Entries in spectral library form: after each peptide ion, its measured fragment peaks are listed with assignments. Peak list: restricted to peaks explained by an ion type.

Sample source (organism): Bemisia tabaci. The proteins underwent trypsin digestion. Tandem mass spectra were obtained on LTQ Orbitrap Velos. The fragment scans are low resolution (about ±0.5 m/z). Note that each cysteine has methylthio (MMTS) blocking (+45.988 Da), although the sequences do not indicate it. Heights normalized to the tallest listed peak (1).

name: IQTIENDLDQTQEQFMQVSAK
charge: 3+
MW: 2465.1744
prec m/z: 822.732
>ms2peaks
438.38	0.099 [b4-H2O]
532.26	0.210 [y5]
585.44	0.090 [b5]
627.40	0.129 [b11-H2O++]
648.97	0.102 [y11++]
663.35	0.346 [y6]
691.46	0.098 [b12-H2O++]
770.58	0.157 [y13++]
810.44	0.493 [y7]
893.45	0.130 [b15-H2O++]
902.55	0.585 [b15++]
910.34	0.133 [b8-NH3]
927.36	0.145 [b8]
938.48	0.317 [y8]
939.39	0.105 [y8 M+1]
1005.75	0.106 [y17++]
1023.12	0.122 [b17-H2O++]
1031.99	0.167 [b17++]
1042.34	0.119 [b9]
1062.48	0.101 [y18++]
1067.40	0.310 [y9]
1068.35	0.129 [y9 M+1]
1072.58	0.213 [b18-H2O++]
1081.58	1.000 [b18++]
1104.14	0.244 [y19-H2O++]
1113.10	0.184 [y19++]
1116.26	0.092 [b19-H2O++]
1125.19	0.260 [b19++]
1151.73	0.126 [b20-H2O++]
1160.73	0.086 [b20++]
1170.40	0.137 [b10]
1195.49	0.089 [y10]
$$$$
Assignment confidence: 99%

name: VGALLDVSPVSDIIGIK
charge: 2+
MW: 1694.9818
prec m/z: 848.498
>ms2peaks
454.42	0.059 [b5]
551.37	0.104 [b6-H2O]
555.27	0.047 [y11-H2O++]
569.28	0.109 [b6]
650.41	0.056 [b7-H2O]
658.53	0.037 [y6]
668.38	0.208 [b7]
735.13	0.036 [y14++]
737.39	0.088 [b8-H2O]
745.44	0.060 [y7]
755.45	0.113 [b8]
839.50	0.133 [p-H2O++]
941.50	0.690 [y9]
942.46	0.147 [y9 M+1]
951.56	0.028 [b10]
1028.46	1.000 [y10]
1029.45	0.176 [y10 M+1]
1127.54	0.232 [y11]
1128.48	0.058 [y11 M+1]
1242.51	0.424 [y12]
1243.53	0.110 [y12 M+1]
1266.52	0.031 [b13]
1355.62	0.128 [y13]
1379.56	0.069 [b14]
1380.54	0.040 [b14 M+1]
1436.58	0.042 [b15]
1549.68	0.122 [b16]
1550.66	0.089 [b16 M+1]
$$$$
Assignment confidence: 99%

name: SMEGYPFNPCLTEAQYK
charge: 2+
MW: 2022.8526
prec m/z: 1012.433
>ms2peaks
509.26	0.040 [y4]
540.22	0.076 [a5]
550.11	0.079 [b5-H2O]
568.19	0.094 [b5]
638.38	0.038 [y5]
729.02	0.220 [y12++]
739.39	0.090 [y6]
740.48	0.032 [y6 M+1]
810.60	0.115 [y13++]
812.31	0.040 [b7]
838.92	0.051 [y14++]
852.42	0.031 [y7]
903.50	0.058 [y15++]
908.33	0.026 [b8-H2O]
909.28	0.076 [b8-NH3]
910.17	0.050 [b8-NH3 M+1]
926.30	0.135 [b8]
927.27	0.024 [b8 M+1]
995.36	0.026 [a9]
1001.45	0.022 [y8]
1098.34	0.513 [y9]
1099.34	0.275 [y9 M+1]
1212.38	0.149 [y10]
1213.36	0.082 [y10 M+1]
1285.35	0.026 [b11]
1359.48	0.043 [y11]
1456.46	1.000 [y12]
1457.45	0.674 [y12 M+1]
$$$$
Assignment confidence: 99%

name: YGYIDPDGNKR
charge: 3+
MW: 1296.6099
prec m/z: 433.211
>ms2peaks
136.06	0.122 [Y immonium]
193.16	0.029 [a2]
221.11	0.103 [b2]
344.06	0.908 [y6++]
401.51	0.182 [y7++]
457.96	0.534 [y8++]
474.37	0.024 [y4]
539.39	1.000 [y9++]
567.87	0.973 [y10++]
612.24	0.200 [b5]
613.29	0.048 [b5 M+1]
686.30	0.056 [y6]
$$$$
Assignment confidence: 99%